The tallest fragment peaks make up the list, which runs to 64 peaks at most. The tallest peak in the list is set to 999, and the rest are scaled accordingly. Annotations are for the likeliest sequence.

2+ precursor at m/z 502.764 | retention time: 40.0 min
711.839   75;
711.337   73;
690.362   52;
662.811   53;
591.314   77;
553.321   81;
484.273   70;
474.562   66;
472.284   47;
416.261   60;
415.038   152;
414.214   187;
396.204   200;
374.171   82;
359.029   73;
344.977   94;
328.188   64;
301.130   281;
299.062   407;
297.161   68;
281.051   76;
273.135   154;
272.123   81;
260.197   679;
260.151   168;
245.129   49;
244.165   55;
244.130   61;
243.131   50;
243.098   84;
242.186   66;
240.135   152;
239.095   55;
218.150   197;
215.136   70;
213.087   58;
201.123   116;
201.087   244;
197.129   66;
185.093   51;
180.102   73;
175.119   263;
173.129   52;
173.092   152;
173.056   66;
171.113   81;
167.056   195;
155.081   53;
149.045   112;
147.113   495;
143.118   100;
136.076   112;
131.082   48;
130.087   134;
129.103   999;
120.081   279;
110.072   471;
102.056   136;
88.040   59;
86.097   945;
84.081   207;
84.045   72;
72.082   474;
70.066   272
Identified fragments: -
Assignment: unidentified
Measured neutral mass: 1003.513 Da

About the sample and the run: The sample derives from Ectocarpus siliculosus. Experimental condition: strain: Ec32; material: histones from isolated nuclei; extract: acid-extracted histones, SDS-PAGE gel band, protease digest. Cleavage enzyme: trypsin. Acquired on Q Exactive HF-X with HCD.